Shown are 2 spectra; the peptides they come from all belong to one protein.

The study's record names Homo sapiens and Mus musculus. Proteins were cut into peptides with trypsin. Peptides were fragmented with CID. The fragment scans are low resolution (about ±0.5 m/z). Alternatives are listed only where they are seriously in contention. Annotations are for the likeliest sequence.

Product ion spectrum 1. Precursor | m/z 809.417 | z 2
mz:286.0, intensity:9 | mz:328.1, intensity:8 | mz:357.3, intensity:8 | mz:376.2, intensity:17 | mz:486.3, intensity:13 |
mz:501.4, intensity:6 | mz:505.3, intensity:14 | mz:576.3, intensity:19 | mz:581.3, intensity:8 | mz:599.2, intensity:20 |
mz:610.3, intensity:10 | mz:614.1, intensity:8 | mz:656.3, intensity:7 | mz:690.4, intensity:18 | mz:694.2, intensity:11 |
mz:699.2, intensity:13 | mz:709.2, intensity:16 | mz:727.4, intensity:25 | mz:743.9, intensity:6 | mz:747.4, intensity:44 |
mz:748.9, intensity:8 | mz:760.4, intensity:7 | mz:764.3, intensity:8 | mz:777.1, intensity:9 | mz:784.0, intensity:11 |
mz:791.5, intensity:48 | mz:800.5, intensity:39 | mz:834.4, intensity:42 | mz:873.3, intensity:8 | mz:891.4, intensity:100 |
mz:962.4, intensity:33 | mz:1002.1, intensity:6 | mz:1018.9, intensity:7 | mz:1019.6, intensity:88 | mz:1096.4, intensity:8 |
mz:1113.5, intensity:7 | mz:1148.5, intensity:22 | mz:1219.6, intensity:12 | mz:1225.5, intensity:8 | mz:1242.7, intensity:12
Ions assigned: y1 (376.2), y9-H2O^2 (501.4), y2 (505.3), y3 (576.3), b6-H2O (581.3), b6 (599.2), y11^2 (610.3), b7 (656.3), y4 (690.4), b8-H2O (709.2), b8 (727.4), y14-H2O^2 (743.9), y5 (747.4), prec-H2O^2 (800.5), y6 (834.4), y7 (891.4), y8 (962.4), y9 (1019.6), b13-NH3 (1096.4), b13 (1113.5), y10 (1148.5), y11 (1219.6), b14-NH3 (1225.5)
Match: IGLDAEGAGSGNAEK(tmt)
Conf.: 0.99

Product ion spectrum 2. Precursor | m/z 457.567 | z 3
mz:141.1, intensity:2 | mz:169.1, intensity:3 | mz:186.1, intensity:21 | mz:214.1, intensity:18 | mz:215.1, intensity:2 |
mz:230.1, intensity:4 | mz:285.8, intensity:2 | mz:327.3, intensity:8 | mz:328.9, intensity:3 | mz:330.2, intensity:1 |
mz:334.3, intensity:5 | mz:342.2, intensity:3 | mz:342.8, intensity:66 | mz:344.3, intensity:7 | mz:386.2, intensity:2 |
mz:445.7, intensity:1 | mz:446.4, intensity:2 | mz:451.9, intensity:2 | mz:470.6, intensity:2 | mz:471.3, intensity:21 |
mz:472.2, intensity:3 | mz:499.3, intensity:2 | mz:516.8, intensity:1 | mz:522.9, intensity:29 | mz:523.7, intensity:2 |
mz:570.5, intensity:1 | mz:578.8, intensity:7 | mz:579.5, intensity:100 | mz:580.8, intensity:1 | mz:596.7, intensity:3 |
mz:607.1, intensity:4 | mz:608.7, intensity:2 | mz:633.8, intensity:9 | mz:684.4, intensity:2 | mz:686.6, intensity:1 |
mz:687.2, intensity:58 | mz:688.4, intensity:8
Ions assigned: a2 (186.1), b2 (214.1), b3 (327.3), b4^2 (342.8), y5^2 (344.3), y6^2 (522.9), y7^2 (579.5), b4 (684.4), y5 (687.2), y5+i (688.4)
Match: NVLK(tmt)PNHC(cam)C(cam)
Conf.: 0.99

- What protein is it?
  Uroporphyrinogen-III synthase (Uros, P51163, Mus musculus).

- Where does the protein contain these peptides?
  IGLDAEGAGSGNAEK (110-124), NVLKPNHCC (257-265).

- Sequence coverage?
  24/265 residues (9%).